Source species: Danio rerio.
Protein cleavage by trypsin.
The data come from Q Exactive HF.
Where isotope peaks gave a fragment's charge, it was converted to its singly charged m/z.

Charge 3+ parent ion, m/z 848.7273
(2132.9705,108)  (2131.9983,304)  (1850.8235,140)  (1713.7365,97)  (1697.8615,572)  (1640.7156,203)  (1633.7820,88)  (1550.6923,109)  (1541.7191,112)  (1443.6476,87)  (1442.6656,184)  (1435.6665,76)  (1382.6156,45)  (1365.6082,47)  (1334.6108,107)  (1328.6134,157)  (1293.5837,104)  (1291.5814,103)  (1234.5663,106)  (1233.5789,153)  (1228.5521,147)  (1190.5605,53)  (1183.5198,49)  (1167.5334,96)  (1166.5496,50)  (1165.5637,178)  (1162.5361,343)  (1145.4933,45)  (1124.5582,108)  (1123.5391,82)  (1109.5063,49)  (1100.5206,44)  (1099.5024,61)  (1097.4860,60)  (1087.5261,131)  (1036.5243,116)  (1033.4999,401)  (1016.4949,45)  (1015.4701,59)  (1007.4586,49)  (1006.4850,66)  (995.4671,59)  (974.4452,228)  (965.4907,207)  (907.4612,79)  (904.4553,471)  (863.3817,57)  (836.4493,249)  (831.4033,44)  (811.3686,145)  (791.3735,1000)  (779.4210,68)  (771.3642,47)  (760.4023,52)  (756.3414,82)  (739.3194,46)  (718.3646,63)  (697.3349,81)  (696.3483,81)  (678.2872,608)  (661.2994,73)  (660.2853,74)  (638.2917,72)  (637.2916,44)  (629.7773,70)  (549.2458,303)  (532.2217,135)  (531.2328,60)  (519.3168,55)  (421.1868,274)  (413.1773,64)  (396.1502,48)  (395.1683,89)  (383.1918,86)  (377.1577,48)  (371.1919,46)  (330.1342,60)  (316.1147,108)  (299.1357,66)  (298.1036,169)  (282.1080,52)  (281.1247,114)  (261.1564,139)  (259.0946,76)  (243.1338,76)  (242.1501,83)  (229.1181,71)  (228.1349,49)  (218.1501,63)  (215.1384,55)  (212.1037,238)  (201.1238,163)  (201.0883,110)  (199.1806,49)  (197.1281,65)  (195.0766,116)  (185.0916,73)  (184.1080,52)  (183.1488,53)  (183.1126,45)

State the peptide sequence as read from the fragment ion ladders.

The precursor ion at m/z 848.7273 carries charge 3+, so its neutral mass is 2543.160 Da.

From a start of water plus a proton (19.018), the y ions read from the C-terminal end:
y? 261.1564: +242.1386 = a mass that would fit E + L/I, or K + N
y? 421.1868: +160.0304 = C(+57.02)
y? 549.2458: +128.0590 = Q
y? 678.2872: +129.0414 = E
y? 791.3735: +113.0863 = L/I
y? 904.4553: +113.0818 = L/I
y? 1033.4999: +129.0446 = E
y? 1162.5361: +129.0362 = E
y? 1233.5789: +71.0428 = A
y? 1334.6108: +101.0319 = T
y? 1435.6665: +101.0557 = T
y? 1550.6923: +115.0258 = D
y? 1850.8235: +300.1312 = a mass that would fit H + Y, or N + W
y? 2131.9983: +281.1748 = a gap of unknown composition
From the final y ion to the full peptide (MH+): 412.17 = a gap of unknown composition

Starting from a proton (1.007), the b series reads from the N-terminus:
b2 212.1037: +211.0964 = a mass that would fit N + P
b3 299.1357: +87.0320 = S
b4 413.1773: +114.0416 = N
b? 831.4033: +418.2260 = a gap of unknown composition
b? 1109.5063: +278.1030 = a mass that would fit D + Y, or F + M
b? 1640.7156: +531.2093 = a gap of unknown composition

Between the cleavages of b 831.4033 and y 1850.8235, by the precursor mass: 137.05 = H
Between the cleavages of b 831.4033 and y 1550.6923, by the precursor mass: 163.08 = Y

So far the sequence reads <gap 211.0964>SN<gap 281.1748>HYDTTAEELLEQC(cam)<gap 242.1386>, with masses in place of the unread parts. L stands for leucine or isoleucine, which have the same mass.

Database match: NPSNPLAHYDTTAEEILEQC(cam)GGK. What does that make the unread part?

The gap of 211.0964 is NP, calculated 211.096.
The gap of 281.1748 is PLA, calculated 281.174.
The gap of 242.1386 is GGK, calculated 242.138.
Its calculated mass is 2543.160 Da, and the precursor gives 2543.160.

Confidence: firm, 99%
Peak labels: 791.37 is y7; 678.29 is y6; 904.46 is y8; 1033.50 is y9; 1162.54 is y10; 2132.00 is y19; 549.25 is y5; 421.19 is y4; 212.10 is b2; 1640.72 is b15; 1233.58 is y11; 1850.82 is y16; 261.16 is y3; 532.22 is y5-NH3; 195.08 is b2-NH3; 281.12 is b3-H2O; 201.09 is int. AE; 1550.69 is y14; 1334.61 is y12; 1293.58 is b12-H2O; 395.17 is b4-H2O; 1123.54 is y20^2; 756.34 is b14^2; 697.33 is int. PLAHYD; 243.13 is int. EI; 1435.67 is y13; 259.09 is int. EE; 660.29 is y6-H2O; 185.09 is int. PS; 299.14 is b3; 413.18 is b4; 215.14 is int. EI-CO; 184.11 is a2; 282.11 is b3-NH3; 1109.51 is b10; 396.15 is b4-NH3; 1365.61 is b13-NH3; 371.19 is int. LEQ; 1382.62 is b13; 831.40 is b8